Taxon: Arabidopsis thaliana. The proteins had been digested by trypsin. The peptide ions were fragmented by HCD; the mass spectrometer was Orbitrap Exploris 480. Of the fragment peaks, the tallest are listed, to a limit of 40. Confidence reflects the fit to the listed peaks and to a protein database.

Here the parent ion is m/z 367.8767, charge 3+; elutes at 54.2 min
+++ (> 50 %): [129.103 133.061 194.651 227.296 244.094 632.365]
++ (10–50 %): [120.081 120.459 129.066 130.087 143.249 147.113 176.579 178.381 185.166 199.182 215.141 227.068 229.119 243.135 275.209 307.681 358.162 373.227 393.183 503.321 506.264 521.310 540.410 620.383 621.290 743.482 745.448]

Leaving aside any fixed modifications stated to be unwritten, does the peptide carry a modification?
Nope.

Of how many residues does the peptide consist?
Peptide length = 9 residues.

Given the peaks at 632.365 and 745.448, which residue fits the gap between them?
A gap of 113.083 fits leucine or isoleucine (L/I), residue mass 113.084.

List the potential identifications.
1. DQILEDLKK | 0.99

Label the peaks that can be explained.
129.10 -> y1-H2O; 130.09 -> y1-NH3; 147.11 -> y1; 194.65 -> y3++; 227.07 -> b2-NH3; 244.09 -> b2; 275.21 -> y2; 307.68 -> y5-H2O++; 358.16 -> LED internal; 373.23 -> y6++; 503.32 -> y4; 632.37 -> y5; 745.45 -> y6